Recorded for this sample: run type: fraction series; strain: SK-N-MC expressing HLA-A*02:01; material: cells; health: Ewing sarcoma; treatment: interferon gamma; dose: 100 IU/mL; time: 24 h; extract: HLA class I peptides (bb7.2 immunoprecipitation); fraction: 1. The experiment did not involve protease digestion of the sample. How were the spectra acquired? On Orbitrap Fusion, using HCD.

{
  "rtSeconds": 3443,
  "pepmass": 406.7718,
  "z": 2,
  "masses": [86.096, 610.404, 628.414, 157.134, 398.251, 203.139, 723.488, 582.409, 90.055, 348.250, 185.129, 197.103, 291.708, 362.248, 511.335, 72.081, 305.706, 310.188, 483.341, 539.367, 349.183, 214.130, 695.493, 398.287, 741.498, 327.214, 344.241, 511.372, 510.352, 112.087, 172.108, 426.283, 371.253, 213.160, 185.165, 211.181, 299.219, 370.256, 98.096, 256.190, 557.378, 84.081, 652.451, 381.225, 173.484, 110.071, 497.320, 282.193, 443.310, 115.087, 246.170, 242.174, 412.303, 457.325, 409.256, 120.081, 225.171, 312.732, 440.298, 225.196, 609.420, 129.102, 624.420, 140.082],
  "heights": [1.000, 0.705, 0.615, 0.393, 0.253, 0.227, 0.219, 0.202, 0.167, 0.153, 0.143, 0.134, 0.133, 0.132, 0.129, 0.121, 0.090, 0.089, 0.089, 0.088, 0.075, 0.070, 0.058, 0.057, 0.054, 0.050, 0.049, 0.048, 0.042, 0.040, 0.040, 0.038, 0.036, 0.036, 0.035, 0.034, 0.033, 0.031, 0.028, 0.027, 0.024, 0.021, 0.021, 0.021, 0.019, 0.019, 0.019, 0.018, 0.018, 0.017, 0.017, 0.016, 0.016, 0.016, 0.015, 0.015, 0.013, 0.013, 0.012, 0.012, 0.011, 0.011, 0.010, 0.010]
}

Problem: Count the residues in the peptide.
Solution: It contains 8 residues.

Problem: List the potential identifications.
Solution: ALGRIVLA
Chance of being right: 0.95
Alternatives: none in contention

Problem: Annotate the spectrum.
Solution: 72.081 [Imm-V], 86.096 [Imm-L/I], 90.055 [y1], 112.087 [Imm-R-NH3], 157.134 [a2], 185.129 [b2], 185.165 [int(IV-CO)], 203.139 [y2], 213.160 [int(IV)], 214.130 [int(GR)], 305.706 [b6++], 327.214 [int(LGR)], 362.248 [b7++], 370.256 [a4], 371.253 [y7++], 381.225 [b4-NH3], 398.251 [b4], 426.283 [int(GRIV)], 440.298 [int(LGRI)], 483.341 [a5], 511.335 [b5], 582.409 [a6], 610.404 [b6], 628.414 [y6], 695.493 [a7], 723.488 [b7], 741.498 [y7]